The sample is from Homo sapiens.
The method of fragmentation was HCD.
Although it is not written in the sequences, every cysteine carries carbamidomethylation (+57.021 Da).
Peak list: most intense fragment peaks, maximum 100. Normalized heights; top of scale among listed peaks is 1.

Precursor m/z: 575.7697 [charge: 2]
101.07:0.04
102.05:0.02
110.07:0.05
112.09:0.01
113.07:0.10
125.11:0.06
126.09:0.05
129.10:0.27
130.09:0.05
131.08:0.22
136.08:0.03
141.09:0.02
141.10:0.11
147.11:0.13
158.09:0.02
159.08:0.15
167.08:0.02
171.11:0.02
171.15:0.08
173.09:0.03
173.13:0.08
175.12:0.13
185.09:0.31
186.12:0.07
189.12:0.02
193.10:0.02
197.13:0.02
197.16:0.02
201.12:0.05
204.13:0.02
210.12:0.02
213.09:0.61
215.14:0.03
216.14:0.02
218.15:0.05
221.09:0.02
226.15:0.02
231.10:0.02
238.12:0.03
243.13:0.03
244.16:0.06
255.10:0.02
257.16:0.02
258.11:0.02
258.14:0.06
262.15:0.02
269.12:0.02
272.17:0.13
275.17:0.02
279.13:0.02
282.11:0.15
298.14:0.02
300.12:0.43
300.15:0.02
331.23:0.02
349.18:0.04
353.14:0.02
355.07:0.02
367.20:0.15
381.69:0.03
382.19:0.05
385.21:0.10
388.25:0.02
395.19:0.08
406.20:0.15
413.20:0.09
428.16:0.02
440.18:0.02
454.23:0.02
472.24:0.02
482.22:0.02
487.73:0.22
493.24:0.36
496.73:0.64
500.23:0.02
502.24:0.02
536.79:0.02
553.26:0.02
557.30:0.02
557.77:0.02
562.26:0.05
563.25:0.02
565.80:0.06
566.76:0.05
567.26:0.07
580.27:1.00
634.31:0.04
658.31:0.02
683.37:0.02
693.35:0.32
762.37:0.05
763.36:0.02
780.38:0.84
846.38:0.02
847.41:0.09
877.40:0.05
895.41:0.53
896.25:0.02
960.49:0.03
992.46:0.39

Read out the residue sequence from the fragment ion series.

The precursor sits at m/z 575.7697 with charge 2+, so the neutral mass is 1149.525 Da.

y ladder (C-terminus first), start = water + proton (19.018):
y1 175.12: +156.10 = R
y2 262.15: +87.03 = S
y3 349.18: +87.03 = S
y4 406.20: +57.02 = G
y5 493.24: +87.04 = S
y6 580.27: +87.03 = S
y7 693.35: +113.08 = L/I
y8 780.38: +87.03 = S
y9 895.41: +115.03 = D
y10 992.46: +97.05 = P
End of the y ladder to MH+: 158.07 = perhaps A + S, or G + T (order unknown)

b-ion series, N-terminus onward, starting at 1.007 (a proton):
b2 159.08: +158.07 = perhaps A + S, or G + T (order unknown)
b? 658.31: +499.23 = an unresolved gap

So far the sequence reads [158.07 Da]PDSLSSGSSR, with masses in place of the unread parts. L = Leu or Ile.

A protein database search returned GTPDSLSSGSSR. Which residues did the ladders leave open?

GT weighs 158.069, for the gap of 158.07.
Whole peptide: calculated 1149.526 Da, measured 1149.525.

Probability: 99%
Explained peaks:
y1 175.12
y2 262.15
y3 349.18
y4 406.20
y5 493.24
y6 580.27
y7 693.35
y8 780.38
y9 895.41
y10 992.46
y10^2 496.73
b2 159.08
b7 658.31
y1-NH3 158.09
y6-H2O 562.26
y8-H2O 762.37
y8-NH3 763.36
y8-H2O^2 381.69
y9-H2O 877.40
y10-H2O^2 487.73
b3-H2O 238.12
b4-H2O 353.14
b5-H2O 440.18
b6-H2O 553.26
a2 131.08
precursor-H2O^2 566.76
precursor-NH3^2 567.26
SL-CO internal 173.13
PD-CO internal 185.09
SL internal 201.12
PD internal 213.09
PDS-H2O internal 282.11
PDS internal 300.12
PDSL internal 413.20
PDSLS internal 500.23
imm R-NH3 112.09